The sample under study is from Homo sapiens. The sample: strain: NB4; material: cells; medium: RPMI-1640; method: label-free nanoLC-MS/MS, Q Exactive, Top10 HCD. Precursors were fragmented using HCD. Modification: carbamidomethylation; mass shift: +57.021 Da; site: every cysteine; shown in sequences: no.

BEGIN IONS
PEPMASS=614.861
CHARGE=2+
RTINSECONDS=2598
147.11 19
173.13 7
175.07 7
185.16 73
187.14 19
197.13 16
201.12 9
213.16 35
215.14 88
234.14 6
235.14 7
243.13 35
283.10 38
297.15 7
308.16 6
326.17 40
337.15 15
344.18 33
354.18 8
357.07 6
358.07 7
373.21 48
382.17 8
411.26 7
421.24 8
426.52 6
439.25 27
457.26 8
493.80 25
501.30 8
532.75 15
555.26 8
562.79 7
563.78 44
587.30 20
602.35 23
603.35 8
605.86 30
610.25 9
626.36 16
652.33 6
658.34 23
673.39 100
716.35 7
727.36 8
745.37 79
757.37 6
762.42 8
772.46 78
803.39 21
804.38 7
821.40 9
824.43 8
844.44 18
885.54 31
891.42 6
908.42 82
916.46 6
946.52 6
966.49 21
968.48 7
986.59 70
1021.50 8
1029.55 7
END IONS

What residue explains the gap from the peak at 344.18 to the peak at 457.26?
Spacing 113.08 -> leucine or isoleucine (L/I), residue mass 113.08.

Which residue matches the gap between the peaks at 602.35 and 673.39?
A gap of 71.04 fits alanine (A), residue mass 71.04.

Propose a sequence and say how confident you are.
EITLVATKPEK (confidence 99%)

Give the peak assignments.
147.11 -> y1 | 185.16 -> LV-28 internal | 213.16 -> LV internal | 215.14 -> a2 | 243.13 -> b2 | 326.17 -> b3-18 | 344.18 -> b3 | 373.21 -> y3 | 439.25 -> b4-18 | 457.26 -> b4 | 493.80 -> y9^2 | 501.30 -> y4 | 602.35 -> y5 | 605.86 -> parent-18^2 | 673.39 -> y6 | 772.46 -> y7 | 885.54 -> y8 | 986.59 -> y9

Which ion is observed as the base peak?
Peak at m/z 673.39, assigned y6: the last 6 residues (ATKPEK), charge 1+.